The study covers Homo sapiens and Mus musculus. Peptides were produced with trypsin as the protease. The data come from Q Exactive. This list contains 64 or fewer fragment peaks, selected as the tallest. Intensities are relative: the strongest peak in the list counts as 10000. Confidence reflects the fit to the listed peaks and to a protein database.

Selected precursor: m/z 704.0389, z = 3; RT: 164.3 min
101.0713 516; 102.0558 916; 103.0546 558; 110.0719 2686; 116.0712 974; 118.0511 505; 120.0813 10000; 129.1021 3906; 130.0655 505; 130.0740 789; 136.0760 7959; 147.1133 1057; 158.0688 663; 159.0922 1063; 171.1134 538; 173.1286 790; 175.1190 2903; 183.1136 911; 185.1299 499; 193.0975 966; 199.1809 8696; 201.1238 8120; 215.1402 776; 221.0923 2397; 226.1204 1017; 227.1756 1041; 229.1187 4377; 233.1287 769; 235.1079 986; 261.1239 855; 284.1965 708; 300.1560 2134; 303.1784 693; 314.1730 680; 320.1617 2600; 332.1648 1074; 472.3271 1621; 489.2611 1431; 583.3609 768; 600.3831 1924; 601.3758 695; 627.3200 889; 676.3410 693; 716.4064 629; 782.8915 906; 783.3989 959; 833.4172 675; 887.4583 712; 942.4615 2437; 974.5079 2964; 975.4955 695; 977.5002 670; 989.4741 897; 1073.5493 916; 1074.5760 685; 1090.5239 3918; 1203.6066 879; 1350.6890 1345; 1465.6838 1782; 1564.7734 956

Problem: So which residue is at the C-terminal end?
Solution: Arginine, i.e. R.

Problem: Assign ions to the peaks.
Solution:
101.0713 → imm Q
102.0558 → imm E
120.0813 → imm F
136.0760 → imm Y
159.0922 → imm W
171.1134 → int IG
175.1190 → y(1)
193.0975 → int GY-CO
199.1809 → a(2)
215.1402 → int LT
221.0923 → int GY
227.1756 → b(2)
284.1965 → b(3)
303.1784 → y(2)
314.1730 → int VVD
320.1617 → int GYV
489.2611 → y(3)
782.8915 → y(12) 2+
783.3989 → y(12) 2+ isotope
942.4615 → y(15) 2+
989.4741 → y(7)
1090.5239 → y(8)
1203.6066 → y(9)
1350.6890 → y(10)
1465.6838 → y(11)
1564.7734 → y(12)

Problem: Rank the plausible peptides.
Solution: IIGYVVDFLTEENKWQR (99%)

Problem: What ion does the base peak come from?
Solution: m/z 120.0813 is assigned as imm F, that is, the immonium ion of phenylalanine.